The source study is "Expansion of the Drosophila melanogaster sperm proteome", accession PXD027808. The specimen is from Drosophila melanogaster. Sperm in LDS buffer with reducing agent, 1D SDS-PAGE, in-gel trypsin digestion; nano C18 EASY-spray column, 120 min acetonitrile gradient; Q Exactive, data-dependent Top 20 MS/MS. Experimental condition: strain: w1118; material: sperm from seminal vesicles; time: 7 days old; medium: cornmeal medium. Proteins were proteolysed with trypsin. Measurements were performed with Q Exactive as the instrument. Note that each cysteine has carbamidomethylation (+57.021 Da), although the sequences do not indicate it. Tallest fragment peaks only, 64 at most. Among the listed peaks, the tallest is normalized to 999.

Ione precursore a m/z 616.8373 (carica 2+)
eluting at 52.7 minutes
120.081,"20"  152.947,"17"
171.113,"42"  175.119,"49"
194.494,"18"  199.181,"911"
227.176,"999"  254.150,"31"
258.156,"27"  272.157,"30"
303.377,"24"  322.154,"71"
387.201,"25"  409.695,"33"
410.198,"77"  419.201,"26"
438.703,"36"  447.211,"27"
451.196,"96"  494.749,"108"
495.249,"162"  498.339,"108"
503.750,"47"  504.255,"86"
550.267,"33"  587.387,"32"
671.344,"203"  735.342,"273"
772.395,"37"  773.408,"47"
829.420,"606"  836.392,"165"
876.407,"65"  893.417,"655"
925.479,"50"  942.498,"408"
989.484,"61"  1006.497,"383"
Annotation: internal LG = 171.113, y1 = 175.119, a2 = 199.181, b2 = 227.176, y2-CH4SO = 258.156, y2 = 322.154, y3-CH4SO = 387.201, y7-H2O^2 = 409.695, y8-NH3^2 = 438.703, y8^2 = 447.211, y3 = 451.196, y9-H2O^2 = 494.749, y9^2 = 503.750, y4 = 550.267, y6-CH4SO = 671.344, y6 = 735.342, y7-CH4SO = 772.395, y8-CH4SO = 829.420, y7 = 836.392, y8 = 893.417, y9-CH4SO = 942.498, y9-NH3 = 989.484, y9 = 1006.497
Best candidate: ILLGTGQVEM(ox)R
Conf.: 99%
Modified residues: oxidation on M10; Calculated mass: 1231.6595 Da; Precursor error: +0.5 ppm; Matched intensity: 87%; Backbone bonds with an ion: 8 of 10; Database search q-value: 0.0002; Protein: Dynein heavy chain at 62B (Dhc62B, Q7KVA7); Protein's organism: Drosophila melanogaster; Measured neutral mass: 1231.660 Da; Residues whose order the peaks leave open: G6-Q7